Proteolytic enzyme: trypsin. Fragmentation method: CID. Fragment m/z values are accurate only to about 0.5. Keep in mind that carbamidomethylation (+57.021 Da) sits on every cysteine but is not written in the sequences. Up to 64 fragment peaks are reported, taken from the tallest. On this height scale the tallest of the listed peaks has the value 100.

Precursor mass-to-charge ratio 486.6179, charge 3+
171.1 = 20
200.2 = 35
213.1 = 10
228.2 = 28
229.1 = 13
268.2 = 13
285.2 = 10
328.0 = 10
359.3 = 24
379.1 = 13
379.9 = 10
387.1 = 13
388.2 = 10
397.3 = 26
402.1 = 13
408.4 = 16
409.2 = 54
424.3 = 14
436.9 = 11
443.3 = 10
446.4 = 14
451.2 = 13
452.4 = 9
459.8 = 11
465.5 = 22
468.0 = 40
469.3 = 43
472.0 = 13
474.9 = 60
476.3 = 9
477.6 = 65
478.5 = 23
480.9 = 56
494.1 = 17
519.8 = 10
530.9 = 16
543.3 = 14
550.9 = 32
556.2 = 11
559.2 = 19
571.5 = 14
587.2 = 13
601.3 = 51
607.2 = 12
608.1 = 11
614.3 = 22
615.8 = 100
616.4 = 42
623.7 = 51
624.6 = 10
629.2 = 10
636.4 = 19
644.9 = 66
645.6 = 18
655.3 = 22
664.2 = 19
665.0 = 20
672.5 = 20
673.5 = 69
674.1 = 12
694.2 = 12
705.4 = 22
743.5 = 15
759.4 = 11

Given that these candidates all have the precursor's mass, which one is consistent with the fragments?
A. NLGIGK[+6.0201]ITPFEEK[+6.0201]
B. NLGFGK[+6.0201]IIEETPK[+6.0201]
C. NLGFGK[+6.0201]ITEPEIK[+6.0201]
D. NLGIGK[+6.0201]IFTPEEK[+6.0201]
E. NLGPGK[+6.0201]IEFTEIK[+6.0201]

A, sequence NLGIGK[+6.0201]ITPFEEK[+6.0201].

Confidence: very high, 98%
Peak assignments: 200.2: a2 | 228.2: b2 | 285.2: b3 | 480.9: precursor-H2O³⁺ | 530.9: y9²⁺ | 615.8: y11²⁺ | 655.3: y5 | 672.5: y12²⁺